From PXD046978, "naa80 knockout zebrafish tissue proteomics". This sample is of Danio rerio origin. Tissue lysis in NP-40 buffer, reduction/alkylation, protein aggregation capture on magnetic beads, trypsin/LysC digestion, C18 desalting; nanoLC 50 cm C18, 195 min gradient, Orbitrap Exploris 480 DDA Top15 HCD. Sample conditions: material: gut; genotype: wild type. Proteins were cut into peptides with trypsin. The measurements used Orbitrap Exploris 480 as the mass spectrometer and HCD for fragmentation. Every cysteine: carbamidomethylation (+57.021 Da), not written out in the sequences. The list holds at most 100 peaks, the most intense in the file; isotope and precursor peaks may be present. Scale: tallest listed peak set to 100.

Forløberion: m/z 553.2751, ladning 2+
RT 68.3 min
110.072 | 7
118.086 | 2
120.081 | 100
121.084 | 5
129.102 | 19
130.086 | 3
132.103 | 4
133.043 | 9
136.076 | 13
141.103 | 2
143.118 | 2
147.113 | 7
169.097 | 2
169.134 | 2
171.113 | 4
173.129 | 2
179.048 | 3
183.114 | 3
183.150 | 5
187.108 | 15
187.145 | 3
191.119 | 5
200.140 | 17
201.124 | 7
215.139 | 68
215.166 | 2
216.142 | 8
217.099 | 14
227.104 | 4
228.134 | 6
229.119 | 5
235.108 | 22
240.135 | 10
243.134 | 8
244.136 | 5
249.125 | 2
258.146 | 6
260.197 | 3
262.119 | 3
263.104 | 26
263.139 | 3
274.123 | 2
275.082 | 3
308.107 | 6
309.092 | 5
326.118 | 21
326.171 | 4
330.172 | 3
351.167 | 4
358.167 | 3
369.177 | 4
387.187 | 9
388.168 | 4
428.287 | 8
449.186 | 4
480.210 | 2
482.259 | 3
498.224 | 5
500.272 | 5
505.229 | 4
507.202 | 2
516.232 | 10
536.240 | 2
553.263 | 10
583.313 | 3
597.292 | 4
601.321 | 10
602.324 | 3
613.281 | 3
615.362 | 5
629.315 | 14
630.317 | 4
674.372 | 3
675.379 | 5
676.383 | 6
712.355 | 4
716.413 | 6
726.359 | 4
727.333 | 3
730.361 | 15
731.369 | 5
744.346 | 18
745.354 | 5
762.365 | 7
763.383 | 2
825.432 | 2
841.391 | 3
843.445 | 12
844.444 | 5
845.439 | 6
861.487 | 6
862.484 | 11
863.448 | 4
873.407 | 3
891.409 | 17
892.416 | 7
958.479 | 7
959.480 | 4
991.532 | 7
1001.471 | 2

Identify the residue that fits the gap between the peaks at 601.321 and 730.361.
Taking the difference yields 129.040, in agreement with glutamate (E), residue mass 129.043.

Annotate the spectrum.
118.09 -> y(1); 120.08 -> Imm-F; 121.08 -> Imm-F isotope; 201.12 -> int DI-CO; 215.14 -> y(2); 216.14 -> y(2) isotope; 227.10 -> int EP; 229.12 -> int DI; 235.11 -> a(2); 240.14 -> int EK-H2O; 243.13 -> int IE; 258.15 -> int EK; 263.10 -> b(2); 326.17 -> y(3)-H2O; 369.18 -> int EKE-H2O; 387.19 -> int EKE; 500.27 -> int IEKE; 505.23 -> b(4); 516.23 -> int EKEE; 583.31 -> y(5)-H2O; 601.32 -> y(5); 602.32 -> y(5) isotope; 712.36 -> y(6)-H2O; 730.36 -> y(6); 731.37 -> y(6) isotope; 762.37 -> b(6); 825.43 -> y(7)-H2O; 843.45 -> y(7); 844.44 -> y(7) isotope; 873.41 -> b(7)-H2O; 891.41 -> b(7); 892.42 -> b(7) isotope; 958.48 -> y(8); 959.48 -> y(8) isotope

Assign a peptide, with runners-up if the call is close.
FDIEKEEPV, probability 99%